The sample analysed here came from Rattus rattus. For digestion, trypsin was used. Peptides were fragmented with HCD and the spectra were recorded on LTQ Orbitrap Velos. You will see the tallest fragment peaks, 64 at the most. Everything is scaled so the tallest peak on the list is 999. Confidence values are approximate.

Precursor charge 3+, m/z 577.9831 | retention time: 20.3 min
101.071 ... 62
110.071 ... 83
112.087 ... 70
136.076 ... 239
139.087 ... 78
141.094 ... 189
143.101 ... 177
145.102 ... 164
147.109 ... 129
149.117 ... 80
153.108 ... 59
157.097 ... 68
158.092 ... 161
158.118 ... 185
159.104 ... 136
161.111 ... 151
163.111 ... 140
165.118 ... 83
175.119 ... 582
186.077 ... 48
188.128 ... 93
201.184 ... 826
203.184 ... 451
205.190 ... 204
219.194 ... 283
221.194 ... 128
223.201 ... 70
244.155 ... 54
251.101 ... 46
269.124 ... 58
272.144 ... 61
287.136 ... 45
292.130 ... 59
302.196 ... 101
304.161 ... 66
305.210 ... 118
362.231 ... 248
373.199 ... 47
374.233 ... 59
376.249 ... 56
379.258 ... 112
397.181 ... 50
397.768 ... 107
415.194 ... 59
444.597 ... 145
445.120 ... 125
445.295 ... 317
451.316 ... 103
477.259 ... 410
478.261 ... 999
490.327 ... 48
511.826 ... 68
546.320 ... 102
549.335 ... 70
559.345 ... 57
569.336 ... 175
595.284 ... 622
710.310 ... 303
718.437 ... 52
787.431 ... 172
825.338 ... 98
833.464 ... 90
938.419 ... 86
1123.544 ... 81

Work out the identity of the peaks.
175.119 (y1 +R) | 304.161 (y2 +E) | 595.284 (y4 +YQ) | 710.310 (y5 +D) | 825.338 (y6 +D) | 938.419 (y7 +L) | 362.231 (b1 +[iTRAQ8plex]-G) | 397.768 (b2^2+ +K[iTRAQ8plex]) | 511.826 (b4^2+ +LD) | 569.336 (b5^2+ +D) | 158.092 (y1-17) | 287.136 (y2-17) | 415.194 (y3-17) | 101.071 (immonium Q) | 112.087 (immonium R-17) | 136.076 (immonium Y) | 305.210 (intact tag)

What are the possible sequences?
[iTRAQ8plex]-GK[iTRAQ8plex]LDDYQER
Estimated confidence: 0.99

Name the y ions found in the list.
y1, y2, y4, y5, y6 and y7.

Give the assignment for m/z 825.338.
The signal at m/z 825.338 is annotated y6: the last 6 residues (DDYQER), charge 1+.

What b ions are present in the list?
b1, b2, b4 and b5.